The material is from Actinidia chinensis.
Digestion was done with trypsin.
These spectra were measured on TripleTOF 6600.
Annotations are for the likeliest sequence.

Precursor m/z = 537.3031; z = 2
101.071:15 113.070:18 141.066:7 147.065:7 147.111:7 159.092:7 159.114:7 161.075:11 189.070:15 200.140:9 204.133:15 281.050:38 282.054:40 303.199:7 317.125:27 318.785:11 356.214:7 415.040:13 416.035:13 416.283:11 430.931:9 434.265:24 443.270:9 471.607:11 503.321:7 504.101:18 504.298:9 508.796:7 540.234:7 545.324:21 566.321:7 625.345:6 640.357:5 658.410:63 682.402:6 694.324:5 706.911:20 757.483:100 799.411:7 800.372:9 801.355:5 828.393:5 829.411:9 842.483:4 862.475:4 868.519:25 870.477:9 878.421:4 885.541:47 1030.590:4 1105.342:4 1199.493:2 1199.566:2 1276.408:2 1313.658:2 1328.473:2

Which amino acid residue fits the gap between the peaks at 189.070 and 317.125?
The interval measures 128.055 and matches glutamine (Q), residue mass 128.059.

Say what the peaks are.
  147.111 y1 +K
  204.133 y2 +G
  303.199 y3 +V
  416.283 y4 +L
  545.324 y5 +E
  658.410 y6 +L
  757.483 y7 +V
  885.541 y8 +Q
  443.270 y8(2+)
  508.796 y9(2+) +M
  189.070 b2 +GM
  317.125 b3 +Q
  870.477 b8
  868.519 y8-NH3
  434.265 y8-H2O(2+)
  161.075 a2
  356.214 int LEL
  101.071 immonium Q

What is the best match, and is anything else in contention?
- GMQVLELVGK, almost certain, 99%

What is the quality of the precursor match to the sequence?
The theoretical m/z is 537.3048, which gives an error of -3.2 ppm.